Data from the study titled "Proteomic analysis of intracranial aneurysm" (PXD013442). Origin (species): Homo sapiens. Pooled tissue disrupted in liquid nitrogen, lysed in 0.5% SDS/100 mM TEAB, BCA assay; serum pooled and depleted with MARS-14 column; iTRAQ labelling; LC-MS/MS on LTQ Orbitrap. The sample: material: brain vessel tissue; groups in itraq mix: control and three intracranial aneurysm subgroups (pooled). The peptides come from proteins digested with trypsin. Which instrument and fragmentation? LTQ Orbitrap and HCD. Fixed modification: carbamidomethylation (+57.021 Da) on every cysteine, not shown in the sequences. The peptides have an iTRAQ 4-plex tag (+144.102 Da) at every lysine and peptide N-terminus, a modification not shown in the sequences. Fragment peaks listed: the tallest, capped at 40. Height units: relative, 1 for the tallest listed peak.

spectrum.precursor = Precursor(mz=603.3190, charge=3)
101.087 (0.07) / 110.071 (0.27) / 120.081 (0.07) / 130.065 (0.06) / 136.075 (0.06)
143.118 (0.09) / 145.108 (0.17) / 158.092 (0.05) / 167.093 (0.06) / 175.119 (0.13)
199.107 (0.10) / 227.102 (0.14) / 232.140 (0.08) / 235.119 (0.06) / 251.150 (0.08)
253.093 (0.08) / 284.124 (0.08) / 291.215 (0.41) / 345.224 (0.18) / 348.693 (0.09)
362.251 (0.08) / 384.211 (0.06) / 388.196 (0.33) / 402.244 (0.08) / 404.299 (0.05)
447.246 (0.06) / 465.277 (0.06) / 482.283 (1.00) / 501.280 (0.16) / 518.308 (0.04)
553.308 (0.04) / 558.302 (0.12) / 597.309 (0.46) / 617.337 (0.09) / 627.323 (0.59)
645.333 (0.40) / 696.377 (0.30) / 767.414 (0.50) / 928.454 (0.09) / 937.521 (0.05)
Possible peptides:
1. QDLGSPEGIAVDHLGR (0.99)
PTMs: only the fixed ones
Elemental formula: C74[13C]3H126N23[15N]O26
Calculated monoisotopic mass: 1806.9346 Da
Precursor mass error: +0.3 ppm
Explained intensity: 81%
Bonds covered: 13 of 15
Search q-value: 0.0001
Protein: Nidogen-1 (NID1, P14543)
Protein's organism: Homo sapiens
Order not fixed by the main ion series: Q1-D2, P6-E7
Peak assignments: 175.119 is y1, 232.140 is y2, 345.224 is y3, 482.283 is y4, 597.309 is y5, 696.377 is y6, 348.693 is y6^2+, 767.414 is y7, 384.211 is y7^2+, 937.521 is y9, 388.196 is b2, 501.280 is b3, 558.302 is b4, 645.333 is b5, 928.454 is b8, 158.092 is y1-17, 627.323 is b5-18, 617.337 is a5, 199.107 is int PE-28, 227.102 is int PE, 251.150 is int HL, 253.093 is int DH, 284.124 is int PEG, 110.071 is imm H, 145.108 is intact tag